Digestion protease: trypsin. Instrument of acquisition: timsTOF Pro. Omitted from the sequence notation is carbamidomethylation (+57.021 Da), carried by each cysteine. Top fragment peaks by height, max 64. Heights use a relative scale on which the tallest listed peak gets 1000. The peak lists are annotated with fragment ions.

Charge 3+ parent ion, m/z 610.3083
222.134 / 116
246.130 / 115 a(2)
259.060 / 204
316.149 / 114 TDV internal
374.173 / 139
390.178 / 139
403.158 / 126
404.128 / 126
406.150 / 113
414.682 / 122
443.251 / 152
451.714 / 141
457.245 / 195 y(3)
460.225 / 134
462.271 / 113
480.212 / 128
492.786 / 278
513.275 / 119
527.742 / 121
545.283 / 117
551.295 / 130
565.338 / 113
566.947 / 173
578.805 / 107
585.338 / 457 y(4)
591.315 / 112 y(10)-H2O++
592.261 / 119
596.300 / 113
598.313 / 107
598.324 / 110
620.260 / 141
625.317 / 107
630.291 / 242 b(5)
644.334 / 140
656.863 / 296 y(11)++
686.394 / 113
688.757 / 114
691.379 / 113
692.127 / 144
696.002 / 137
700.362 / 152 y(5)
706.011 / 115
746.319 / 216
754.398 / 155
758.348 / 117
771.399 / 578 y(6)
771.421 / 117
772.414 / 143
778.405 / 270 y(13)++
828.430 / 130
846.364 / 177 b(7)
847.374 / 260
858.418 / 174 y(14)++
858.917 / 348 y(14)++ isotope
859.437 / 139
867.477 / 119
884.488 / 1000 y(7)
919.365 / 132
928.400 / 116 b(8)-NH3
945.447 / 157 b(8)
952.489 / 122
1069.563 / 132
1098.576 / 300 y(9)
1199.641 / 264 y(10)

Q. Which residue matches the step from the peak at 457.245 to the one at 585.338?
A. The distance between the peaks is 128.093, which fits the residue mass of lysine (K), 128.095.

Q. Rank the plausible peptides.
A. LCDQLTDVIADKYFK
Confidence: confident

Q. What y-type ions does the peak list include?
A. y3, y4, y5, y6, y7, y9, y10, y11, y13 and y14.

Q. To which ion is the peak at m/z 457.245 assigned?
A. You are looking at y(3) at m/z 457.245, which corresponds to the last 3 residues (YFK), charge 1+.